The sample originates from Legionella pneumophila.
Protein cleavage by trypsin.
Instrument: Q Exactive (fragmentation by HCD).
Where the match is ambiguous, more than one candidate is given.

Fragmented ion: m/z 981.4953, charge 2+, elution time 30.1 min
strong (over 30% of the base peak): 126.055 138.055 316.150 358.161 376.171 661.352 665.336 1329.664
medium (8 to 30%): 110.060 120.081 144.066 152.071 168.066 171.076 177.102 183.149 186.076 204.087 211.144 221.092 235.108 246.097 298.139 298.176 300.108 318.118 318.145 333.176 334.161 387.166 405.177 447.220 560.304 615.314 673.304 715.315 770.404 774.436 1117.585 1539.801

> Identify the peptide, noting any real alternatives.
FSTSPLPDSQQITINGEK (prob. 0.99)

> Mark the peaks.
- y12, 1329.664
- y12(2+), 665.336
- y6, 661.352
- y3-17, 316.150
- b4-18, 405.177
- y4, 447.220
- int PL-28, 183.149
- imm. F, 120.081
- y14, 1539.801
- int PL, 211.144
- b2, 235.108
- b3-18, 318.145
- y14(2+), 770.404
- y10, 1117.585
- y7, 774.436
- y3, 333.176
- b6-18, 615.314
- int SPL, 298.176
- y5, 560.304

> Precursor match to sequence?
m/z (calc) = 981.4944; error = +0.9 ppm.